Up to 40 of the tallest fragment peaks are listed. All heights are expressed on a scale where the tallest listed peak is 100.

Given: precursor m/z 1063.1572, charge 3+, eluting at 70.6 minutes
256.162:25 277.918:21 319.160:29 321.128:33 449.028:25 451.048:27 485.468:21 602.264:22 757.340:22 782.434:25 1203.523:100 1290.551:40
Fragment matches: 256.162 [b_3]; 319.160 [y_3]; 602.264 [y_10++]; 757.340 [y_6]; 782.434 [b_9-H2O]; 1203.523 [y_10]; 1290.551 [y_11]
First choice: ALALGSSTVMMGGM[Oxidation]LAGTTESPGEYFYQDGK via the M+2 peak
Confidence: 25%
Other contenders: ALALGSSTVMM[Oxidation]GGMLAGTTESPGEYFYQDGK via the M+2 peak [20%]; ALALGSSTVM[Oxidation]MGGMLAGTTESPGEYFYQDGK via the M+2 peak [15%]
The site of the modification is ambiguous.

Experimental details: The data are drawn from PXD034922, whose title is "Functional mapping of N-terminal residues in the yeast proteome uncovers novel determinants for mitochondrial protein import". The sample analysed here came from Saccharomyces cerevisiae. IgG affinity purification of protein A-tagged NAT subunits with ribosomes; overnight trypsin digestion; nanoLC C18 50 cm column, 98 min gradient; Q Exactive Plus, positive mode, Top20 data-dependent HCD. Experimental condition: strain: BY4741; material: cells; genotype: NAT3-protein A tagged; treatment: bait Nat3p (NatB); extract: IgG affinity purification of translating ribosomes (sel-TRAP). Protease used: trypsin. MS2 fragmentation method: HCD.